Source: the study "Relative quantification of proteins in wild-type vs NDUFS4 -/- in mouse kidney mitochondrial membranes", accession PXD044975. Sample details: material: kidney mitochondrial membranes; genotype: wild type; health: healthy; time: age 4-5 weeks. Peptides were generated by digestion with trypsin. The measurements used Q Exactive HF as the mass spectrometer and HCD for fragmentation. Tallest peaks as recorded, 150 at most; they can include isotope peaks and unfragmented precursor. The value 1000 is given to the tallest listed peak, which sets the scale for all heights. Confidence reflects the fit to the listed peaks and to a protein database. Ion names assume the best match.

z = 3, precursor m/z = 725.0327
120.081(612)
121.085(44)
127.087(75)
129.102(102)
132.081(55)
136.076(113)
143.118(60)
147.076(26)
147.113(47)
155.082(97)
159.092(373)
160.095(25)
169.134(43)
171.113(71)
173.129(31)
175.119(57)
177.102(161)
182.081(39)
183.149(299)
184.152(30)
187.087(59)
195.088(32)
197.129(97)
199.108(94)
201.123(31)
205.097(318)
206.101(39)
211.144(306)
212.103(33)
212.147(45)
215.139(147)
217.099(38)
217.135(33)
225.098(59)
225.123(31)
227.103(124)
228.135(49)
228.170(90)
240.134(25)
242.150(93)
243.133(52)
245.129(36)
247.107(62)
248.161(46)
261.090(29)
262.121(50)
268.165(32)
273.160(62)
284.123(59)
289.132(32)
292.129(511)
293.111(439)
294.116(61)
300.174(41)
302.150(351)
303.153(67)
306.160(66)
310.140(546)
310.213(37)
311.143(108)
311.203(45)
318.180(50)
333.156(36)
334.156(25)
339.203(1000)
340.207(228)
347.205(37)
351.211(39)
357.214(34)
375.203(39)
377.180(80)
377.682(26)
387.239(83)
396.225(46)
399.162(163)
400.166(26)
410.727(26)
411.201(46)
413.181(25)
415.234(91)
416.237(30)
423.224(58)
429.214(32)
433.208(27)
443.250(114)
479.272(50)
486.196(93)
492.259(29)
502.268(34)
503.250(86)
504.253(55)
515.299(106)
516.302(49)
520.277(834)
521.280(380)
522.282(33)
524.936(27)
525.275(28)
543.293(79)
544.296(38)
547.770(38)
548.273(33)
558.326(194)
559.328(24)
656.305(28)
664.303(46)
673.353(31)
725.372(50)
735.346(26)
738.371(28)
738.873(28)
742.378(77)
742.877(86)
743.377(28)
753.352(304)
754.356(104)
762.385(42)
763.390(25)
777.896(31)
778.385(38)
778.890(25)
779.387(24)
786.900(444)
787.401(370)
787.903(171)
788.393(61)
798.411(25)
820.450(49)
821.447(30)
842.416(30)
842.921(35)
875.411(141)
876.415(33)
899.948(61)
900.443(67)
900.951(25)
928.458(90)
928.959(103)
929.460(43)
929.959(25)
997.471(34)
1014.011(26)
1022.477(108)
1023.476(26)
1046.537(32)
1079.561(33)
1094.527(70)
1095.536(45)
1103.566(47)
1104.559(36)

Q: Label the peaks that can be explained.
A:
mz,ion
399.162,y4
486.196,y5 +S
656.305,y7 +GL
753.352,y8 +P
377.180,y8++
997.471,y10 +PF
1094.527,y11 +P
547.770,y11++
738.371,y14++ +PRQ
786.900,y15++ +P
899.948,y17++ +PE
928.458,y18++ +G
205.097,b2 +FG
318.180,b3 +L
375.203,b4 +G
1079.561,b10
735.346,y8-H2O
777.896,y15-H2O++
778.385,y15-NH3++
842.416,y16-H2O++
187.087,b2-H2O
300.174,b3-H2O
177.102,a2
347.205,a4
228.135,internal-GLG
268.165,internal-LGP
284.123,internal-GPE
302.150,internal-FPG
351.211,internal-PPR
415.234,internal-FPGL
479.272,internal-PPRQ
492.259,internal-PGLSH
120.081,imm(F)
121.085,imm(F) M+1
206.101,b2 M+1
303.153,internal-FPG M+1
377.682,y8++ M+1
400.166,y4 M+1
416.237,internal-FPGL M+1
548.273,y11++ M+1
738.873,y14++ M+1
754.356,y8 M+1
778.890,y15-NH3++ M+1
779.387,y15-NH3++ M+2
787.401,y15++ M+1
787.903,y15++ M+2
842.921,y16-H2O++ M+1
900.443,y17++ M+1
900.951,y17++ M+2
928.959,y18++ M+1
929.460,y18++ M+2
929.959,y18++ M+3
1095.536,y11 M+1

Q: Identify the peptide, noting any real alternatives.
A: FGLGPEPPRQPPFPGLSHGDA - very strong, 99%

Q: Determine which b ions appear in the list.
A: b2, b3, b4 and b10.